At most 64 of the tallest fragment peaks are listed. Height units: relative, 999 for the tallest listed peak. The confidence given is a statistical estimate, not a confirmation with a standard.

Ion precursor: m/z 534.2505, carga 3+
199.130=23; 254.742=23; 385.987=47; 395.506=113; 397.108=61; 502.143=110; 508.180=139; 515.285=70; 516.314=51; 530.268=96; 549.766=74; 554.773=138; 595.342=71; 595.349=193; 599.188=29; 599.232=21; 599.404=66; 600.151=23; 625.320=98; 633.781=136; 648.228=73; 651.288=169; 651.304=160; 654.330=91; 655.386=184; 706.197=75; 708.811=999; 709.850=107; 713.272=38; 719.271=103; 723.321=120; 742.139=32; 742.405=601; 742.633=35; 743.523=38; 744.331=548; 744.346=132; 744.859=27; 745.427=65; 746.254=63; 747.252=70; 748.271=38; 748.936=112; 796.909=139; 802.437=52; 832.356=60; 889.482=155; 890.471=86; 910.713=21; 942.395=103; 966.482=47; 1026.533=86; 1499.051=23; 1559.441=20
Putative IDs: {"LADDC[+57.0215]HFPEIIDR": "99%"}
Formula: C69H105N19O23S
Calculated monoisotopic mass: 1599.7351 Da
Precursor error: -3.4 ppm
Intensity explained: 42%
Source protein: HTH arsR-type domain-containing protein (NEF87_003836, A0ABY6HY92)
Taxon: Candidatus Lokiarchaeum
Order not shown by the fragments: D4-C5, P8-E9, I10-R13
Peak labels: 516.314 y4+; 651.304 y10++; 708.811 y11++; 742.405 y6+; 744.331 y12++; 889.482 y7+; 1026.533 y8+

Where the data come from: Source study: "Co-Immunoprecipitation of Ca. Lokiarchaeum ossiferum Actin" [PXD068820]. The sample originates from Candidatus Lokiarchaeum ossiferum. Conditions of this sample: material: formaldehyde-crosslinked cell lysate; treatment: anti-Lokiactin antibody pull-down; extract: immunoprecipitation, on-bead digest. The proteins had been digested by trypsin. Instrument of acquisition: timsTOF HT.